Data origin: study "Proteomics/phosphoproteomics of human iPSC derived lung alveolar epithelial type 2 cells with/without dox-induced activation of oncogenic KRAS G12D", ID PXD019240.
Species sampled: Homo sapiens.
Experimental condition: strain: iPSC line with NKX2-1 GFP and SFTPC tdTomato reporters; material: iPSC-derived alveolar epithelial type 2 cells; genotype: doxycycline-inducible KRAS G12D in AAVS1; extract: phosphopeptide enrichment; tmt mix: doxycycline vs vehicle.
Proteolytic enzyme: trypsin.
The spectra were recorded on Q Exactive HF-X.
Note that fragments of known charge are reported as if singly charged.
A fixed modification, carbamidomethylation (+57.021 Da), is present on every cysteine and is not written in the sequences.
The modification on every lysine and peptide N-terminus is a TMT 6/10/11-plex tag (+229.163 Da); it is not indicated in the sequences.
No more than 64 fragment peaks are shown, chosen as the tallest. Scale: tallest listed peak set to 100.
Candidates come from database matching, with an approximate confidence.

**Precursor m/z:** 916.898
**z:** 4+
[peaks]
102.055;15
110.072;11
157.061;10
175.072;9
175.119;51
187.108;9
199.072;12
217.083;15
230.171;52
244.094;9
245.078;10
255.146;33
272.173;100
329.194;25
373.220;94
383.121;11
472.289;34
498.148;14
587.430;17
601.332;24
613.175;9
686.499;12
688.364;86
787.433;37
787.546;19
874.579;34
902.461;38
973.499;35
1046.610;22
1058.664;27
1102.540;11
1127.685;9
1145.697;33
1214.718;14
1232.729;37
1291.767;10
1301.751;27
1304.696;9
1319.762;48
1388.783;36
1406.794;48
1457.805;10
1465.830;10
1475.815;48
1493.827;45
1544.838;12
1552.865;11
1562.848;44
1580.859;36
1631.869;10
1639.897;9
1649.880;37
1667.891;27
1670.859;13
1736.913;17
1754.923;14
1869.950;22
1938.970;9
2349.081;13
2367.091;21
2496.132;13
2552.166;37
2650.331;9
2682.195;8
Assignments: y2+ 272.17, y3+ 373.22, y6+ 688.36, cleaved tag 230.17, y1+ 175.12, b11-H2O+ 1475.82, b9+ 1319.76, b10+ 1406.79, b11+ 1493.83, b12-H2O+ 1562.85, y8+ 902.46, b8+ 1232.73, b13-H2O+ 1649.88, y7+ 787.43, b12+ 1580.86, b10-H2O+ 1388.78, y9+ 973.50, b4+ 874.58, y4+ 472.29, b7+ 1145.70, y2-NH3+ 255.15, b9-H2O+ 1301.75, b6+ 1058.66, b13+ 1667.89, y5+ 601.33, b15+ 1869.95, b3+ 787.55, b1+ 587.43, b14-H2O+ 1736.91, int SE 217.08, imm E 102.06, b8-H2O+ 1214.72, b14+ 1754.92, int SE-H2O 199.07, b2+ 686.50, y10+ 1102.54, a12+ 1552.87, int SS-H2O 157.06, a9+ 1291.77, a11+ 1465.83, int DE 245.08, b16-H3PO4+ 1938.97, int VS 187.11, b7-H2O+ 1127.69, int SS 175.07, a13+ 1639.90
Best hit: KVTSPSSSSSSSSSDS(ph)ES(ph)DDEADVSEVTPR 0.90
Mods: phosphorylation on S16 and phosphorylation on S18; Calculated monoisotopic mass: 3663.5603 Da; Matched intensity: 84%; Backbone bonds with an ion: 24 of 29; From protein: Isoform 2 of NADH dehydrogenase [ubiquinone] flavoprotein 3, mitochondrial (NDUFV3, P56181-2); Residues: 147-176; Protein's organism: Homo sapiens; Observed mass: 3663.563 Da; Order not fixed by the main ion series: P5-S6, S16-D20